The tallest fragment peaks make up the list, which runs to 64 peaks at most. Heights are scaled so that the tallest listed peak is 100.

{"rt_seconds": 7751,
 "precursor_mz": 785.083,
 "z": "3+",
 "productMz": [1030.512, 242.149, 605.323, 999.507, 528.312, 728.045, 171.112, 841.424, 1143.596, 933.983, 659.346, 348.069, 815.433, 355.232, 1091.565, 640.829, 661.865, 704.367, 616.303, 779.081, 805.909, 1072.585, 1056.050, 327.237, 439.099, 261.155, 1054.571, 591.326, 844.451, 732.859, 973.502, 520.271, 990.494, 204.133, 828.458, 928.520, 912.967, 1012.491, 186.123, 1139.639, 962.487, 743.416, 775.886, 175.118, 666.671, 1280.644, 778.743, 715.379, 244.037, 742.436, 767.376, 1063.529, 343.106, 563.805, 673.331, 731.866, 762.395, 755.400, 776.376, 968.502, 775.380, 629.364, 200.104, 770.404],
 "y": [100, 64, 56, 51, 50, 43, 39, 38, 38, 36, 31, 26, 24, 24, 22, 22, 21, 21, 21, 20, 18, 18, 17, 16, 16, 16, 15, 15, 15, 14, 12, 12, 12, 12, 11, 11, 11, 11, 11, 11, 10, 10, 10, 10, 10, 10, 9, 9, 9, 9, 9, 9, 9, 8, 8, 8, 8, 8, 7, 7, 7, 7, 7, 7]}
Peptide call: AVAIMK(+58.01)ASATAHIGETNTPGLGGK, probability 40% / none of these, probability 60%
Observed mass: 2352.227 Da
Peaks accounted for: 204.133 (y2 +GK); 261.155 (y3 +G); 528.312 (y6 +PGL); 629.364 (y7 +T); 844.451 (y9 +TN); 973.502 (y10 +E); 1030.512 (y11 +G); 1143.596 (y12 +I); 1280.644 (y13 +H); 640.829 (y13(2+)); 762.395 (y16(2+) +ATA); 841.424 (y18(2+) +AS); 171.112 (b2 +AV); 242.149 (b3 +A); 355.232 (b4 +I); 743.416 (b7 +MK(+58.01)A); 805.909 (b16(2+)); 990.494 (b20(2+)); 186.123 (y2-H2O); 1012.491 (y11-H2O); 327.237 (a4)

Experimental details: Recorded for this sample: organism: Synechococcus; treatment: cyanophage infection. The digesting enzyme was trypsin. The mass spectrometer used was Q Exactive, with HCD as the fragmentation method.